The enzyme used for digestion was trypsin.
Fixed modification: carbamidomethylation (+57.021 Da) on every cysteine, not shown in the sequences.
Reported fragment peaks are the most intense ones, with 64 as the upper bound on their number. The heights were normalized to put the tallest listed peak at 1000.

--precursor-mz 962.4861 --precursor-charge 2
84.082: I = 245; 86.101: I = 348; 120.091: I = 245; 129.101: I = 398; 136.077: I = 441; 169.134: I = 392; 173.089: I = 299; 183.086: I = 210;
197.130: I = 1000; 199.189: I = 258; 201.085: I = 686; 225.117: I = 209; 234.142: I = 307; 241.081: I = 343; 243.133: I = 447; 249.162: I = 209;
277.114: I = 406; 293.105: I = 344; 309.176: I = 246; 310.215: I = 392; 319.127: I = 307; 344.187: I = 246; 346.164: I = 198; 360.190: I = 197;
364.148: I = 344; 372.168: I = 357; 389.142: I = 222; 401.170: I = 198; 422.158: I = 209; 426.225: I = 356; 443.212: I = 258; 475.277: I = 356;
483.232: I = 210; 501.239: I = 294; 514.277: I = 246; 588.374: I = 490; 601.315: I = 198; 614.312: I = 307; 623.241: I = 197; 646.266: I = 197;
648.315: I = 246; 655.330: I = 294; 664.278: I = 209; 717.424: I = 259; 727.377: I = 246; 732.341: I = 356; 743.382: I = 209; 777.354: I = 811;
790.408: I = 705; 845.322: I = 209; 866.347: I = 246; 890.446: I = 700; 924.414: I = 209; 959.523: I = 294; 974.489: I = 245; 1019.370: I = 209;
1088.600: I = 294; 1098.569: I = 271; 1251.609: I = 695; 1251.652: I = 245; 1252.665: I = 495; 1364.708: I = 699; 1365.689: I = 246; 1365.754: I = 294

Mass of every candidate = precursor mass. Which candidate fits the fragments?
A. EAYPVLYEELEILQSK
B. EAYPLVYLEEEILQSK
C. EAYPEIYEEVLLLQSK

A, that is, EAYPVLYEELEILQSK.

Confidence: near certain
Ions assigned: 1364.708 = y(11); 201.085 = b(2); 588.374 = y(5); 136.077 = Imm-Y; 129.101 = y(1)-H2O; 475.277 = y(4); 364.148 = b(3); 234.142 = y(2); 173.089 = a(2); 655.330 = b(6)-H2O; 959.523 = y(8); 1088.600 = y(9); 717.424 = y(6); 344.187 = y(3)-H2O; 1251.652 = y(10); 360.190 = int(YPV)